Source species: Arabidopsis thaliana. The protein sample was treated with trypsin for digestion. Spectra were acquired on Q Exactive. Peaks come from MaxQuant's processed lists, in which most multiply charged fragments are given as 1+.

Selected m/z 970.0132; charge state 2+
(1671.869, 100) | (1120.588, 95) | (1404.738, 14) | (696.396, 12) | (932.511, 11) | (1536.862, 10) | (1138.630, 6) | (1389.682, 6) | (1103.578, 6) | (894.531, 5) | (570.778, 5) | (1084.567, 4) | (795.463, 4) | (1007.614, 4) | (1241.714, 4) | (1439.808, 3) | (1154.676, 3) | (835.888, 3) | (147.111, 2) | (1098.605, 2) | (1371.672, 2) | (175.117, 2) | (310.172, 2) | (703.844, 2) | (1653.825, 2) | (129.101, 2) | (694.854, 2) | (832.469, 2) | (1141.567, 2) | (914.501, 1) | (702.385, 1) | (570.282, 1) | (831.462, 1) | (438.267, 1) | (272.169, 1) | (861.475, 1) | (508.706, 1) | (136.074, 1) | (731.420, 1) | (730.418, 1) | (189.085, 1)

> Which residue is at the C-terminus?
It is arginine (R).

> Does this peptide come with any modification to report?
Nope.

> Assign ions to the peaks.
175.117 is y_1 | 272.169 is y_2 | 696.396 is y_6 | 795.463 is y_7 | 894.531 is y_8 | 1007.614 is y_9 | 1154.676 is y_10 | 1241.714 is y_11 | 1439.808 is y_13 | 1536.862 is y_14

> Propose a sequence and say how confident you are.
1. EESGPPTSFIVVPEVVPR (prob. 99%)

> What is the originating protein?
Eukaryotic translation initiation factor 3 subunit C (TIF3C1, O49160), residues 451 to 468; it is shared, with other genes numbering 3.

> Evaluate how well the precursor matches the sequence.
The calculated m/z is 970.0122, so the error is +1.0 ppm.

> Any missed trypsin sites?
It has none.

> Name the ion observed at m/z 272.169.
It is y_2 at m/z 272.169: the last 2 residues (PR), charge 1+.